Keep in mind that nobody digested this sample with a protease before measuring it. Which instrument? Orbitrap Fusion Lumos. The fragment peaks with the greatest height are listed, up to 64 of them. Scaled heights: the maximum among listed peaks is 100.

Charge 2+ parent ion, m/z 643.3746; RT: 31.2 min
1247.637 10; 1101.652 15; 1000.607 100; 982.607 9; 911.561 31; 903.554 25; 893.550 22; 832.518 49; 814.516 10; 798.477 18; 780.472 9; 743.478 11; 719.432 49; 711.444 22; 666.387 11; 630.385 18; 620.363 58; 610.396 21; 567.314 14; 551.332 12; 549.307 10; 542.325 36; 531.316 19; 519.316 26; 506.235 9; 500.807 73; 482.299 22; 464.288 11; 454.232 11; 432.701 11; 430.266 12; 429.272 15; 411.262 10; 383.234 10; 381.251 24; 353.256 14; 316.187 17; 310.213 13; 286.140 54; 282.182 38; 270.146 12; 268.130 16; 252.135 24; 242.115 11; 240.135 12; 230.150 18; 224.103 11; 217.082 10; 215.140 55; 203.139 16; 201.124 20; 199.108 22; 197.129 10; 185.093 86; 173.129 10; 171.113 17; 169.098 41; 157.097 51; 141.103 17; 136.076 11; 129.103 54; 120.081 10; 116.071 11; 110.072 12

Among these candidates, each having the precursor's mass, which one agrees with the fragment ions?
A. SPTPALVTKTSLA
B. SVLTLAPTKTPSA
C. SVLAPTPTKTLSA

Choice A (SPTPALVTKTSLA).

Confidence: 99%
What each peak is:
y10 1000.607
b2 185.093
y10++ 500.807
y6 620.363
b3 286.140
a2 157.097
y7 719.432
y8 832.518
int(PA) 169.098
int(PAL) 282.182
y11-H2O++ 542.325
y5 519.316
y9 903.554
int(TPA-H2O) 252.135
int(PALV) 381.251
int(PALVT) 482.299
int(PT) 199.108
int(PALVTK) 610.396
int(VT) 201.124
int(TK) 230.150
int(PA-CO) 141.103
int(PT-CO) 171.113
b3-H2O 268.130
y2 203.139
y11 1101.652
b6 567.314
y11++ 551.332
int(TPA) 270.146
int(VTKT) 430.266
b5 454.232
b7 666.387
int(VT-CO) 173.129
b6-H2O 549.307